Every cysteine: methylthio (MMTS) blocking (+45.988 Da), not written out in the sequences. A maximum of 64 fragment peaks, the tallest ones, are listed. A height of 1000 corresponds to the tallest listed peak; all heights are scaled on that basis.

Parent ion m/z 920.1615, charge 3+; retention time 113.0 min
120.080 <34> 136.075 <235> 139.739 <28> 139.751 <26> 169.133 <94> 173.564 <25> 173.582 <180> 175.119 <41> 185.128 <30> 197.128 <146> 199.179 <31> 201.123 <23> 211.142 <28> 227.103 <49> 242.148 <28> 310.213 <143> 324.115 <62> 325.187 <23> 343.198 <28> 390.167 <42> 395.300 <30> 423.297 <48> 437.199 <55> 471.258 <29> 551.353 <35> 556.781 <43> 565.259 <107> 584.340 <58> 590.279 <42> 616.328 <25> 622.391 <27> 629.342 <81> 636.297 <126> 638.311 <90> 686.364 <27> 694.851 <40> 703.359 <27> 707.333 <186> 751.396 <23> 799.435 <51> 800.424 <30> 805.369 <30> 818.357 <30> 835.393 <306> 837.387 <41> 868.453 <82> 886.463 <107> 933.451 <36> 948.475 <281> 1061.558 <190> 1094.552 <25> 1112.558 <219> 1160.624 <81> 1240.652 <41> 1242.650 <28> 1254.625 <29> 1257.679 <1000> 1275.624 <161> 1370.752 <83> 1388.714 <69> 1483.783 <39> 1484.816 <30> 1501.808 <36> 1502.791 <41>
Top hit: IAASLQSQSPEYLLPVLIQAAQLCR
ID confidence: 0.99
Mods: only the fixed ones; Theoretical neutral mass: 2757.4557 Da; Share of listed intensity explained: 82%; Cleavages seen: 19 of 24; From protein: Signal recognition particle subunit SRP72 (Srp72, F8VQC1); Protein positions: 326-350; Observed mass: 2757.463 Da
Fragment annotation: y1+ = 175.119, y2+ = 324.115, y3+ = 437.199, y4+ = 565.259, y5+ = 636.297, y6+ = 707.333, y7+ = 835.393, y8+ = 948.475, y9+ = 1061.558, y10+ = 1160.624, y11+ = 1257.679, y11++ = 629.342, y12+ = 1370.752, b2+ = 185.128, b4+ = 343.198, b6+ = 584.340, b8+ = 799.435, b9+ = 886.463, b11+ = 1112.558, b12+ = 1275.624, b13+ = 1388.714, y7-NH3+ = 818.357, y11-NH3+ = 1240.652, b4-H2O+ = 325.187, b9-H2O+ = 868.453, b11-H2O+ = 1094.552, b14-H2O+ = 1483.783, int PV-CO = 169.133, int PV = 197.128, int SL = 201.123, int LP = 211.142, int PE = 227.103, int LQ = 242.148, int LPV = 310.213, int PEY = 390.167, int LLPV = 423.297, int PVLIQ = 551.353, int PVLIQA = 622.391, immonium Y = 136.075

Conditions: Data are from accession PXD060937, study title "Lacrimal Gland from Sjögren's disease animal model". The biological material was derived from Mus musculus. Recorded for this sample: material: lacrimal gland; strain: BALB/c; health: healthy control; time: 38 weeks of age; extract: urea lysate, S-Trap tryptic digest. The digest was prepared with trypsin. The spectra come from Orbitrap Fusion ETD, and fragmentation was by HCD.